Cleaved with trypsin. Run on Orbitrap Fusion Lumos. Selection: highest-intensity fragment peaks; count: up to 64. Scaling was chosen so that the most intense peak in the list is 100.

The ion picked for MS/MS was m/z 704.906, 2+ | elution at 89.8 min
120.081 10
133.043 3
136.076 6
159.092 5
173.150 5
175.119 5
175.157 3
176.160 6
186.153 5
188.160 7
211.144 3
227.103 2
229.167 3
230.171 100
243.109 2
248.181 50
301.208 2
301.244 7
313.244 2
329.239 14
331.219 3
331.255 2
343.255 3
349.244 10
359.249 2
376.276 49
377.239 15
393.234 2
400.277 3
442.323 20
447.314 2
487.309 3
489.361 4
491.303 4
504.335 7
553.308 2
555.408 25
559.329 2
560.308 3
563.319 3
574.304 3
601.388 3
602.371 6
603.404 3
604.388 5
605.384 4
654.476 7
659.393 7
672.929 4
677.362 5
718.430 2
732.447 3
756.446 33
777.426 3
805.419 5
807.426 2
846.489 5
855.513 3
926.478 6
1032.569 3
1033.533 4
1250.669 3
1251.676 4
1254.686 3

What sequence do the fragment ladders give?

The precursor ion at m/z 704.906 carries charge 2+, so its neutral mass is 1407.797 Da.

y ladder as read from the C-terminus, with water plus a proton (19.018) as the base:
y1 376.276: +357.258 = K(+229.16)
y2 491.303: +115.027 = D
y3 604.388: +113.085 = L/I
y4 732.447: +128.059 = Q
y5 846.489: +114.042 = N
y6 1032.569: +186.080 = W
From the end of the y ladder to the whole peptide (MH+): 376.24 = F with the terminal +229.16

The b series goes from the N-terminus, and its starting value is a proton (1.007):
b1 377.239: +376.232 = F with the terminal +229.16
b2 563.319: +186.080 = W
b3 677.362: +114.043 = N
b4 805.419: +128.057 = Q
b6 1033.533: +228.114 = tentatively D + L/I, or E + V, order unknown
MH+ less water exceeds the last b ion by 357.26, corresponding to K(+229.16)

The assignment is (+229.16)-FWNQLDK(+229.16), and calculation gives its mass as 1407.792 Da. Caveat: nothing in these steps tells L from I.

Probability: 0.99
Fragment annotation:
- 376.276: y1
- 491.303: y2
- 604.388: y3
- 732.447: y4
- 846.489: y5
- 1032.569: y6
- 377.239: b1
- 563.319: b2
- 677.362: b3
- 805.419: b4
- 1033.533: b6
- 359.249: y1-17
- 349.244: a1
- 777.426: a4
- 120.081: imm F
- 159.092: imm W
- 230.171: tag ion
Another precursor seems to contribute: (+229.16)-VLLVPGPEK(+229.16), charge 2, m/z 705.46; its peaks: b2 442.323, b3 555.408, y3 602.371, b4 654.476, y4 659.393, y5 756.446, y6 855.513